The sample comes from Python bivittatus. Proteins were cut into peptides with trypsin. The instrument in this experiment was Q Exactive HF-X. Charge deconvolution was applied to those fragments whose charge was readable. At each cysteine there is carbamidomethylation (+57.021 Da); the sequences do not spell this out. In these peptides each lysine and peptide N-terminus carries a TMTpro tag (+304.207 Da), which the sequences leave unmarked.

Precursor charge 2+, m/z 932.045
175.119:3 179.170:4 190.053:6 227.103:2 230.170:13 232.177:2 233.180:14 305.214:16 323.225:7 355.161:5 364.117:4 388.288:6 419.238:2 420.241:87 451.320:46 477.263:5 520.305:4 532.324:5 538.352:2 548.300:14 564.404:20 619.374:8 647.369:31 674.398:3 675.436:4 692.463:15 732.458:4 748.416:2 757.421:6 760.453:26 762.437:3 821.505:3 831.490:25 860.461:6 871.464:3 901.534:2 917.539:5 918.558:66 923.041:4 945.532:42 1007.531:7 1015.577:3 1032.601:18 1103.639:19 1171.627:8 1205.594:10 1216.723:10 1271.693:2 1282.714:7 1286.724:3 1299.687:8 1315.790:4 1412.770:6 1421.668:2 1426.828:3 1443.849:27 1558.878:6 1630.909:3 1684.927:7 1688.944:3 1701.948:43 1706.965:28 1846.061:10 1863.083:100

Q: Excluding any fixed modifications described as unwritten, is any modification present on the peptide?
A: Yes, the peptide bears deamidation on N1.

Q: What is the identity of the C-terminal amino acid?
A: Lysine (K).

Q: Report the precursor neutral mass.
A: The neutral mass is 1862.075 Da, from (m/z − 1.00728) × 2.

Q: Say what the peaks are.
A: 451.320 y1, 564.404 y2, 692.463 y3, 821.505 y4, 918.558 y5, 1032.601 y6, 1103.639 y7, 1216.723 y8, 1315.790 y9, 1443.849 y11, 420.241 b1, 477.263 b2, 548.300 b3, 647.369 b4, 760.453 b5, 831.490 b6, 945.532 b7, 1171.627 b9, 1299.687 b10, 1412.770 b11, 675.436 y3-NH3, 901.534 y5-NH3, 1015.577 y6-NH3, 1426.828 y11-NH3, 520.305 a3, 619.374 a4, 732.458 a5, 917.539 a7, 1271.693 a10, 923.041 precursor-H2O++, 1863.083 precursor, 227.103 internal PE, 355.161 internal PEQ, 305.214 cleaved tag

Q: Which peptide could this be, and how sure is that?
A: {"N[+0.9840]GAVIANPEQLK": "near certain"}

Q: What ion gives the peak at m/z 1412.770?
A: Peak m/z 1412.770 -> b11: the first 11 residues (NGAVIANPEQL), charge 1+.